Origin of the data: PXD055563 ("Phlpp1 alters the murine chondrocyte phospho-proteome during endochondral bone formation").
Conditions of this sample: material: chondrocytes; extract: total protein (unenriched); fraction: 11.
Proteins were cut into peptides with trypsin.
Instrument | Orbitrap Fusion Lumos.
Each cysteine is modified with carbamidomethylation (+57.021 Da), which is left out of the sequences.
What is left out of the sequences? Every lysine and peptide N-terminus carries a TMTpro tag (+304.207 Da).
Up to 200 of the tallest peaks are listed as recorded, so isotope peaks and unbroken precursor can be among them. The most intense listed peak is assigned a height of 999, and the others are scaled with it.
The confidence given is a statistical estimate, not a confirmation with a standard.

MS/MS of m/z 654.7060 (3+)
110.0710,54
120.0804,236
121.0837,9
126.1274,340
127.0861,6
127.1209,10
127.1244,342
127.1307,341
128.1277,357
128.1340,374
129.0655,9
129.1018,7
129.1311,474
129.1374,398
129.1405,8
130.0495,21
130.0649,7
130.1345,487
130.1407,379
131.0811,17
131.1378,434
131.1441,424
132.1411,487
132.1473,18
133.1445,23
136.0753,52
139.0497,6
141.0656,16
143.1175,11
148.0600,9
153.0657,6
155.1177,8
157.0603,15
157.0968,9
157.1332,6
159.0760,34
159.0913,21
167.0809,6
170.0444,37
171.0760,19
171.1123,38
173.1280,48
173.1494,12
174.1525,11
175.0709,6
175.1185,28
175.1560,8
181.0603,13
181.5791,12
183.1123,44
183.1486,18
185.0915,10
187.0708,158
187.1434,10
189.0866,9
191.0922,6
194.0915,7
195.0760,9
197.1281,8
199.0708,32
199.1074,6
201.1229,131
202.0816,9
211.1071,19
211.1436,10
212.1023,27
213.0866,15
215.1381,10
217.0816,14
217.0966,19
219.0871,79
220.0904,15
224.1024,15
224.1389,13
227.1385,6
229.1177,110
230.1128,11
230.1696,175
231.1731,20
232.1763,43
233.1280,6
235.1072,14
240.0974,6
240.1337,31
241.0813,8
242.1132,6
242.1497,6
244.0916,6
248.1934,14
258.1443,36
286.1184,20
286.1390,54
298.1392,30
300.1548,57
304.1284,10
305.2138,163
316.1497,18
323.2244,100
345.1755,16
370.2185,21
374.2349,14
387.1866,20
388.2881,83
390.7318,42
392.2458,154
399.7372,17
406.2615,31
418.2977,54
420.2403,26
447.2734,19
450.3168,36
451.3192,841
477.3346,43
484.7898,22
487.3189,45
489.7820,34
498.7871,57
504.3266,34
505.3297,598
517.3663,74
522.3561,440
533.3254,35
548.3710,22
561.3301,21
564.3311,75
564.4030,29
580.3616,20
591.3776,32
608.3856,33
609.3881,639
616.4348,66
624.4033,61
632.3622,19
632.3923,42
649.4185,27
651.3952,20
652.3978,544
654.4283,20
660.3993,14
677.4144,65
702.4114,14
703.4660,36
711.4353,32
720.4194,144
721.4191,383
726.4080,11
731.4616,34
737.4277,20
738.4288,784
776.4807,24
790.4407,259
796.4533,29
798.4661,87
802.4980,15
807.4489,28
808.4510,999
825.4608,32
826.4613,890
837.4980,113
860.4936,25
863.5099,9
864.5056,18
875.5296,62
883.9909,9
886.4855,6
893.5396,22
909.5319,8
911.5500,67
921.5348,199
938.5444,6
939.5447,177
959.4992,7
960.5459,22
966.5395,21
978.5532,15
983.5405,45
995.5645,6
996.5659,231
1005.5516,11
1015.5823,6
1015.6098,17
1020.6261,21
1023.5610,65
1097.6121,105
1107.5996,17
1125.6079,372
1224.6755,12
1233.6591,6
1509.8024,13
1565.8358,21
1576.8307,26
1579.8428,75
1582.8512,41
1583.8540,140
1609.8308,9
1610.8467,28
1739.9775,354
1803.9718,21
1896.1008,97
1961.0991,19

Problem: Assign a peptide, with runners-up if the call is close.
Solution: SLFSSIGEVESAK (0.99)

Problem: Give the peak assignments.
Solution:
- y1, 451.32
- y2, 522.36
- y3, 609.39
- y4, 738.43
- y5, 837.50
- y6, 966.54
- y7, 1023.56
- b1, 392.25
- b2, 505.33
- b3, 652.40
- b5, 826.46
- b6, 939.54
- b7, 996.57
- b8, 1125.61
- b9, 1224.68
- y3-H2O, 591.38
- y4-H2O, 720.42
- y7-H2O, 1005.55
- b2-H2O, 487.32
- b4-H2O, 721.42
- b5-H2O, 808.45
- b6-H2O, 921.53
- b7-H2O, 978.55
- b8-H2O, 1107.60
- a2, 477.33
- a3, 624.40
- a5, 798.47
- a6, 911.55
- a8, 1097.61
- internal-SA-CO, 131.08
- internal-SA-H2O, 141.07
- internal-IG-CO, 143.12
- internal-SS-H2O, 157.06
- internal-SA, 159.08
- internal-IG, 171.11
- internal-SI-CO, 173.13
- internal-SS, 175.07
- internal-SI-H2O, 183.11
- internal-GE, 187.07
- internal-ES-CO, 189.09
- internal-ES-H2O, 199.07
- internal-SI, 201.12
- internal-EV-H2O, 211.11
- internal-ES, 217.08
- internal-FS-H2O, 217.10
- internal-EV, 229.12
- internal-FS, 235.11
- internal-SIG-H2O, 240.13
- internal-SIG, 258.14
- internal-GEV, 286.14
- internal-VES-H2O, 298.14
- internal-IGE, 300.15
- internal-VES, 316.15
- internal-SSIG, 345.18
- internal-SIGE, 387.19
- F immonium, 120.08
- intact tag, 305.21
- tag reporter, 126.13
- tag reporter, 127.12
- tag reporter, 127.12
- tag reporter, 127.13
- tag reporter, 128.13
- tag reporter, 128.13
- tag reporter, 129.13
- tag reporter, 129.14
- tag reporter, 129.14
- tag reporter, 130.13
- tag reporter, 130.14
- tag reporter, 131.14
- tag reporter, 131.14
- tag reporter, 132.14
- tag reporter, 132.15
- tag reporter, 133.14
- F immonium M+1, 121.08

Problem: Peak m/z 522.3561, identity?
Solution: The signal at m/z 522.3561 is annotated y2: the last 2 residues (AK), charge 1+.

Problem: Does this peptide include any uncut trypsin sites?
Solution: It has none.

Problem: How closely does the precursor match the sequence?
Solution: Theoretical m/z 654.7062; mass error -0.2 ppm.

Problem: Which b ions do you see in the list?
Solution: b1, b2, b3, b5, b6, b7, b8 and b9.